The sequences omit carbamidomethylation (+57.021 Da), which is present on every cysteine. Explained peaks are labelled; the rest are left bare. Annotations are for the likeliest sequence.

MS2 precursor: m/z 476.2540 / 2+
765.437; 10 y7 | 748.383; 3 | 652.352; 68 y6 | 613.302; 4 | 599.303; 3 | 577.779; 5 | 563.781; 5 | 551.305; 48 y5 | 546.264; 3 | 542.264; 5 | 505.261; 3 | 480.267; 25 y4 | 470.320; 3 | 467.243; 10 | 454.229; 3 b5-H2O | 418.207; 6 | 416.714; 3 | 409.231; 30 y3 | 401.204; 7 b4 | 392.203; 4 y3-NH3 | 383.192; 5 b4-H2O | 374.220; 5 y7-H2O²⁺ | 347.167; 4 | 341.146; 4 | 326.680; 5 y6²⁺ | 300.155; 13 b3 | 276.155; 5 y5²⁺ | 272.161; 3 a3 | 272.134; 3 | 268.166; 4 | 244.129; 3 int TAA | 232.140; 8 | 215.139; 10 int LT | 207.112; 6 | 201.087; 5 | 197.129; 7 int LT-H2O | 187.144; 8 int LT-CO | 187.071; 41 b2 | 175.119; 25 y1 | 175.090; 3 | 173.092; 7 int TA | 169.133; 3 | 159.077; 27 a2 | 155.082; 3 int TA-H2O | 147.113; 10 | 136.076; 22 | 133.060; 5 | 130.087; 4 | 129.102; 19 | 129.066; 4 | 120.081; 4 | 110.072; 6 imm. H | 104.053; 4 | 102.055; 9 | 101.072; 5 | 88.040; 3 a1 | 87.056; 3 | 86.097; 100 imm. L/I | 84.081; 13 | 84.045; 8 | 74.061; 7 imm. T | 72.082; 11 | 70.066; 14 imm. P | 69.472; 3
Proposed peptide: DALTAAPHR (99%)
PTMs: none; Formula: C40H66N14O13; Share of listed intensity explained: 69%; Precursor neutral mass: 950.493 Da; Order not shown by the fragments: D1-A2, P7-H8

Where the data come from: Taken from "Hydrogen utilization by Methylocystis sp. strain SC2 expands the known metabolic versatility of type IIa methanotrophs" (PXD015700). In terms of species, the sample is from Methylocystis hydrogenophila. Experimental condition: strain: SC2; material: cells. The protease here was trypsin. Instrument of acquisition: Q Exactive.